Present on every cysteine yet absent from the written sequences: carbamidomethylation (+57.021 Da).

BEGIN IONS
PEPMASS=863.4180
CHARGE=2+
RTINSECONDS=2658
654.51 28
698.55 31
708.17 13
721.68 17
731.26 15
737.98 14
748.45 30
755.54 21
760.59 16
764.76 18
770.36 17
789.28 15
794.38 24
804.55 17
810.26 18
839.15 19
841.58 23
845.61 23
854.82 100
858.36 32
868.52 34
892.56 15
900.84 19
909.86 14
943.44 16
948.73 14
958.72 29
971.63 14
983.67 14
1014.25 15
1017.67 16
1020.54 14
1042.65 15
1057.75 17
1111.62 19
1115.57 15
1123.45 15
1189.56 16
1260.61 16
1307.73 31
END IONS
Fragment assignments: y11^2 698.55, y6 755.54, parent-H2O^2 854.82, b7 858.36, y7 868.52, y8 983.67, b9 1042.65, y9 1111.62, b10 1189.56, b11 1260.61
Candidate: NSEQRQDIAFAYQR 99%
Monoisotopic mass: 1724.8230 Da | Error: -0.9 ppm | Explained intensity: 35% | Cleavages seen: 8 of 13 | Protein's organism: Pogona vitticeps | Neutral mass: 1724.821 Da | Residues whose order the peaks leave open: N1-E3, Q4-R5, Y12-R14

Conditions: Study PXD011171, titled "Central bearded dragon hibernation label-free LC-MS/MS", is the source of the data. The specimen is from Pogona vitticeps. The digestion used trypsin. The spectra were recorded on Orbitrap Fusion Lumos. Fragment masses are of low resolution, good to about 0.5 m/z.